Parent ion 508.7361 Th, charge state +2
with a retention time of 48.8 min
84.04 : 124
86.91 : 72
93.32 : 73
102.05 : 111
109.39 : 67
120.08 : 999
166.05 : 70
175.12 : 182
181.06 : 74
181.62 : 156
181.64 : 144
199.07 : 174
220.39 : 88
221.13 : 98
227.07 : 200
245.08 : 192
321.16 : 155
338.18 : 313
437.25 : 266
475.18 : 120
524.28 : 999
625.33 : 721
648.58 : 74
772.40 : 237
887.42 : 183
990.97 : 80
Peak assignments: 175.12: y1, 338.18: y2, 437.25: y3, 524.28: y4, 625.33: y5, 772.40: y6, 887.42: y7, 245.08: b2, 321.16: y2-NH3, 227.07: b2-H2O, 475.18: b4-H2O, 102.05: a1, 84.04: imm(E-H2O), 120.08: imm(F)
Plausible peptides:
1. EDFTSVYR (prob. 0.99)
Modifications: none
Theoretical neutral mass: 1015.4611 Da
Mass error: -3.4 ppm
Matched intensity: 80%
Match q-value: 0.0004
Residues whose order the peaks leave open: none

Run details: Taxonomy: Arabidopsis thaliana. Recorded for this sample: genotype: DCS2 overexpression (YFP tag); treatment: immunoprecipitation bait DCS2 (YFP tag). Protein cleavage by trypsin. Precursors were fragmented using HCD; instrument: Orbitrap Fusion.